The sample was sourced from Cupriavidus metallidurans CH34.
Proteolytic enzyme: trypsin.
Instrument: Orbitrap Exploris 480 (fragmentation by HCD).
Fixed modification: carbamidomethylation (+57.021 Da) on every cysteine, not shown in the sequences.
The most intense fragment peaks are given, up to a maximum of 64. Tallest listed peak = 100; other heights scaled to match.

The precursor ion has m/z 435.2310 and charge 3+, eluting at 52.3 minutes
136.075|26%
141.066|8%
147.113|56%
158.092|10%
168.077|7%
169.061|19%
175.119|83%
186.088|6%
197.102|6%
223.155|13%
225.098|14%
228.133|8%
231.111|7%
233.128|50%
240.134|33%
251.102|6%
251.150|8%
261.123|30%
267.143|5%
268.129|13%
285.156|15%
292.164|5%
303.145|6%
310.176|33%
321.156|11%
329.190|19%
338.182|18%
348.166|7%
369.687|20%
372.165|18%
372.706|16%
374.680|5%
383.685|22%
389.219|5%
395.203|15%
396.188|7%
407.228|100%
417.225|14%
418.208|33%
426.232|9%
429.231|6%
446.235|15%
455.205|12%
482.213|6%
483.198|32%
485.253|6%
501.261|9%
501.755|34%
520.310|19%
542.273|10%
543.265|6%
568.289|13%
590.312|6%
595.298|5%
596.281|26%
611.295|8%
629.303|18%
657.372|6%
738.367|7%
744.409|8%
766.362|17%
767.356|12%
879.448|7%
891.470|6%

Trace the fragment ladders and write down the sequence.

The uncharged mass of the precursor at m/z 435.2310 (3+) is 1302.671 Da.

y series read C-terminus first; origin at water plus a proton (19.018):
y1 147.113: +128.095 = K
y2 310.176: +163.063 = Y
y3 407.228: +97.052 = P
y4 520.310: +113.082 = L/I
y5 657.372: +137.062 = H
y6 744.409: +87.037 = S
y7 891.470: +147.061 = F
MH+ - last y ion: 412.21 = a stretch of undetermined residues

b series | from N-terminus | start H+ (1.007):
b2 186.088: +185.081 = a gap that may be A + N, or G + Q (this step gives no order)
b3 285.156: +99.068 = V

Between the cleavages of b 285.156 and y 891.470, by the precursor mass: 128.06 = Q

Putting the steps together: <gap 185.081>VQFSHLPYK. This is not a full sequence. Mass does not tell L from I, so L stands for either.

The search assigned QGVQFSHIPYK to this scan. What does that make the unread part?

QG accounts for the 185.081 gap (calc. 185.080).
Calculated mass 1302.672 Da; observed 1302.671 Da.

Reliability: confident, 99%
Ions assigned: 147.113 = y1; 310.176 = y2; 407.228 = y3; 520.310 = y4; 657.372 = y5; 329.190 = y5^2; 744.409 = y6; 372.706 = y6^2; 891.470 = y7; 446.235 = y7^2; 186.088 = b2; 285.156 = b3; 292.164 = y2-H2O; 389.219 = y3-H2O; 501.261 = y8-H2O^2; 501.755 = y8-NH3^2; 168.077 = b2-H2O; 169.061 = b2-NH3; 267.143 = b3-H2O; 268.129 = b3-NH3; 395.203 = b4-H2O; 396.188 = b4-NH3; 542.273 = b5-H2O; 629.303 = b6-H2O; 766.362 = b7-H2O; 383.685 = b7-H2O^2; 879.448 = b8-H2O; 158.092 = a2; 429.231 = precursor-H2O^3; 197.102 = int SH-CO; 223.155 = int HI-CO; 225.098 = int SH; 228.133 = int VQ; 233.128 = int PY-CO; 251.150 = int HI; 261.123 = int PY; 338.182 = int SHI; 372.165 = int FSH; 485.253 = int FSHI; 136.075 = Imm-Y